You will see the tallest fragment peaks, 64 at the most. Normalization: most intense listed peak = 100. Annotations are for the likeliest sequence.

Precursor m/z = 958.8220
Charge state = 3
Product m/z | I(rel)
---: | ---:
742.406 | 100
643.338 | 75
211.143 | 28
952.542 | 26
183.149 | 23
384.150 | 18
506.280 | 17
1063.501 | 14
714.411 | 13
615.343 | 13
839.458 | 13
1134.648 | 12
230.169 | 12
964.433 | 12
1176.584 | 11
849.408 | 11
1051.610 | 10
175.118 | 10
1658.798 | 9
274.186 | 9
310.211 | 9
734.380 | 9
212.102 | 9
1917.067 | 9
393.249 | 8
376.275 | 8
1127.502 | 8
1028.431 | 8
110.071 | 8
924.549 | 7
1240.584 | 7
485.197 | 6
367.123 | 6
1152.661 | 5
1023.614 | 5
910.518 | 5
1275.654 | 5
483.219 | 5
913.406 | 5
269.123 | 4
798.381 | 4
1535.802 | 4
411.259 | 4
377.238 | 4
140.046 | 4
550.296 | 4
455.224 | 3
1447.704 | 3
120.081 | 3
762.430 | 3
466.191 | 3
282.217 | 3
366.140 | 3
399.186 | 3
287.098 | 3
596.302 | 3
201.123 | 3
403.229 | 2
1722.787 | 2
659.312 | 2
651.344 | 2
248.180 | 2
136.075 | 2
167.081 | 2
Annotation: y1 175.118, y2 274.186, y3 403.229, y4 550.296, y5 651.344, y6 798.381, y7 913.406, y8 1028.431, y9 1127.502, y10 1240.584, y15 1722.787, b1 377.238, b2 506.280, b3 643.338, b4 742.406, b5 839.458, b6 952.542, b7 1051.610, b8 1152.661, b12 1535.802, y6-CH4SO 734.380, y7-CH4SO 849.408, y8-CH4SO 964.433, y9-CH4SO 1063.501, y11-CH4SO 1275.654, y13-CH4SO 1447.704, y15-CH4SO 1658.798, y21-NH3^2 1176.584, b8-H2O 1134.648, a3 615.343, a4 714.411, a6 924.549, a7 1023.614, int(PL-CO) 183.149, int(VT) 201.123, int(PL) 211.143, int(PN) 212.102, int(PNG) 269.123, int(NGD) 287.098, int(VPL) 310.211, int(PNGD) 384.150, int(PLVT) 411.259, int(PNGDV) 483.219, int(PNGDVL) 596.302, Imm-H 110.071, Imm-F 120.081, intact tag 230.169
Interpretation: [TMT6plex]-FEHVPLVTPNGDVLVDDM[Oxidation]TFEVR
Estimated confidence: very strong
Mods: a TMT 6/10/11-plex tag on the N-terminus and oxidation on M18
Elemental formula: C126[13C]4H201N30[15N]O40S
Calculated mass: 2873.4472 Da
Explained intensity: 89%
Bonds covered: 19 of 22
From protein: ABC transporter domain-containing protein (NEMVEDRAFT_v1g246933, A7SRG2)
Position in protein: 476-498
Protein's organism: Nematostella vectensis
Stretches of unproven order: P9-D12

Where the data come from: Sample origin: Nematostella vectensis. Experimental condition: material: decellularized mesoglea (extracellular matrix). Peptides were generated by digestion with trypsin. The measurements were made on Q Exactive.